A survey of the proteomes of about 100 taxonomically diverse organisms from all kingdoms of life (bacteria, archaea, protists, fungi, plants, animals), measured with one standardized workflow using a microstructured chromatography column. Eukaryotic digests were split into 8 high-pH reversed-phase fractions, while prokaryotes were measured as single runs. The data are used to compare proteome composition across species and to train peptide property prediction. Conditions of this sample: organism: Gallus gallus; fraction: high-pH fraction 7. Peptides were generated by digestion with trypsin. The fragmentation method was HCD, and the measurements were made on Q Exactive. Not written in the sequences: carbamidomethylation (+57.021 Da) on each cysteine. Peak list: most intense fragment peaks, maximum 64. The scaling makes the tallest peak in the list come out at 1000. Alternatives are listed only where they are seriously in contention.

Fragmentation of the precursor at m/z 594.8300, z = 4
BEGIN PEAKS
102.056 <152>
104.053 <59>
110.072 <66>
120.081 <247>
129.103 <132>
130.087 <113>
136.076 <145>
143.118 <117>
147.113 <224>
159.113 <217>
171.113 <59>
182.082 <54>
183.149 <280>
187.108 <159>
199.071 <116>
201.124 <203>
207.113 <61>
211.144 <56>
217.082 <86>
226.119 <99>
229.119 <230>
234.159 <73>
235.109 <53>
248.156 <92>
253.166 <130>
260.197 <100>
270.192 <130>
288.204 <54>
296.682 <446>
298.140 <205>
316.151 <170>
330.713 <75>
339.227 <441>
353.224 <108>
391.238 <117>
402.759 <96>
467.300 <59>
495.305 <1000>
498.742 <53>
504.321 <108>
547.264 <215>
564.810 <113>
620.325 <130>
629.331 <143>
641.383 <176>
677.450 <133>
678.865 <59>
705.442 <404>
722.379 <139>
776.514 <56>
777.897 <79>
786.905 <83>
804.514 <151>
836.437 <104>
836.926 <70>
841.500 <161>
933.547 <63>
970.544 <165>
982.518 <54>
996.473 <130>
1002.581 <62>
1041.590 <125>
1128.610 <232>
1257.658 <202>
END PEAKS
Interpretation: LRPQPIVESVESAESLHLMIK
Posterior probability: 99%
Molecular formula: C105H178N28O32S
Protein match: Synuclein alpha interacting protein (SNCAIP, A0A8V0X1S5)
Location: 694-714
Observed mass: 2375.291 Da
Order not shown by the fragments: L1-R2, P3-Q4, S12-A13, S15-L16
Identified fragments: 495.305 (b4), 296.682 (b5^2), 705.442 (b6), 183.149 (int. PI-CO), 1128.610 (y10), 229.119 (int. VE), 147.113 (y1), 159.113 (int. SV-CO), 298.140 (int. VES-H2O), 201.124 (int. SL), 1257.658 (y11), 641.383 (y5), 316.151 (int. VES), 970.544 (y8), 841.500 (y7), 187.108 (int. SV), 102.056 (imm E), 804.514 (b7), 629.331 (y11^2), 722.379 (y13^2), 677.450 (a6), 129.103 (y1-H2O), 253.166 (b2-NH3), 620.325 (y11-H2O^2), 270.192 (b2), 391.238 (y3), 199.071 (int. ES-H2O), 564.810 (y10^2), 130.087 (y1-NH3), 353.224 (b6^2), 504.321 (y4), 836.437 (y15^2), 260.197 (y2), 226.119 (int. PQ), 402.759 (b7^2), 248.156 (b4^2), 217.082 (int. ES), 786.905 (y14^2), 777.897 (y14-H2O^2), 110.072 (imm H), 933.547 (b8), 1002.581 (b9-H2O), 104.053 (imm M), 678.865 (y12^2), 211.144 (int. PI), 776.514 (a7)